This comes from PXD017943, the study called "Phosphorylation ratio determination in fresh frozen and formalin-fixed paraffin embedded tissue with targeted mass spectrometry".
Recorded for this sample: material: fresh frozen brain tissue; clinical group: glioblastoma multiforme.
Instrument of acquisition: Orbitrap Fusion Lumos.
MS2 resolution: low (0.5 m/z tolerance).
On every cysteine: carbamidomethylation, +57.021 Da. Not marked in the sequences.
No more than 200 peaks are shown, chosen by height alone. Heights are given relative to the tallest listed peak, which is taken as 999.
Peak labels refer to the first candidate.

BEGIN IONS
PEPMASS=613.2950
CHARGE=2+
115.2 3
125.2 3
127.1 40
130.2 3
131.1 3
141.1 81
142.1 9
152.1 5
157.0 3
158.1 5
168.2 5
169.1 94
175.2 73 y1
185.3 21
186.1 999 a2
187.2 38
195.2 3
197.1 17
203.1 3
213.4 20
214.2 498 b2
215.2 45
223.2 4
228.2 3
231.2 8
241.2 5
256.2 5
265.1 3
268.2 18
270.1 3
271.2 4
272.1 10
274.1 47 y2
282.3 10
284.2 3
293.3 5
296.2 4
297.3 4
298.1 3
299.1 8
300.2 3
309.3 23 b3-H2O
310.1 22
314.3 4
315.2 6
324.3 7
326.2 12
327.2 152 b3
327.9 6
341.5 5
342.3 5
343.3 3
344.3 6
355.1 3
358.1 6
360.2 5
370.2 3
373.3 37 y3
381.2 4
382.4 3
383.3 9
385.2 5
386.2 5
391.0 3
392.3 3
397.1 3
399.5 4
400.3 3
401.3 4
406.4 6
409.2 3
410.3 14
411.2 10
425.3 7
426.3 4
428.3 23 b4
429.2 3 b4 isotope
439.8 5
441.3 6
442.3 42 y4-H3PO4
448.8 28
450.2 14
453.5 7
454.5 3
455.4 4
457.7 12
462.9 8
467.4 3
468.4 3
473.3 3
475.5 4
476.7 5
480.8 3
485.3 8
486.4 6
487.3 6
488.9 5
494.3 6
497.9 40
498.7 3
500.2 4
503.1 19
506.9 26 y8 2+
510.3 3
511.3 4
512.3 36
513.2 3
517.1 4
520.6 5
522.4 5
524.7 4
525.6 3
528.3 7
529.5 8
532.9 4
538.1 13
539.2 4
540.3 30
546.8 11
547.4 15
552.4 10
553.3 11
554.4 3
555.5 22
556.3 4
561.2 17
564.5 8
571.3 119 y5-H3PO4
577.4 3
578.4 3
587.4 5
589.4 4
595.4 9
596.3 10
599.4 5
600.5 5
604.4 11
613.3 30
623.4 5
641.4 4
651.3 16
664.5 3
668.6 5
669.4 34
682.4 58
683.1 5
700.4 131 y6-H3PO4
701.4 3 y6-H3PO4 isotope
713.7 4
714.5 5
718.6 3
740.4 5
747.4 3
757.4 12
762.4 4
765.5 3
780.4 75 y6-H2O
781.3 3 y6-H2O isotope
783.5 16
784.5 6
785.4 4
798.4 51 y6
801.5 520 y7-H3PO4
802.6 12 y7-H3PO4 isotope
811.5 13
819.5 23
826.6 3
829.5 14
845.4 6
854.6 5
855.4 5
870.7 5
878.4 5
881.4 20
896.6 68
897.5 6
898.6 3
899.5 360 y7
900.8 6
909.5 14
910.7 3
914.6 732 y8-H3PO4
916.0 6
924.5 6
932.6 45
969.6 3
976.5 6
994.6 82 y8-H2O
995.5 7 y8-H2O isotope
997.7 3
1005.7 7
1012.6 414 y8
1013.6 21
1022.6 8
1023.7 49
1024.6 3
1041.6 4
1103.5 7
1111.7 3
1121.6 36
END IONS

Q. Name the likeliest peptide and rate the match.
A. NVLTEES[+79.9663]VVR
Estimated confidence: very high, 99%
Next best: none found

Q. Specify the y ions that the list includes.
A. y1, y2, y3, y6, y7 and y8.

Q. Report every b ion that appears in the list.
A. b2, b3 and b4.

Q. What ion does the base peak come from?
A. m/z 186.1 is due to a2, that is, the first 2 residues (NV), charge 1+, minus CO.

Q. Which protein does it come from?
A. C5a anaphylatoxin chemotactic receptor 1 (C5AR1, P21730), residues 321 to 330.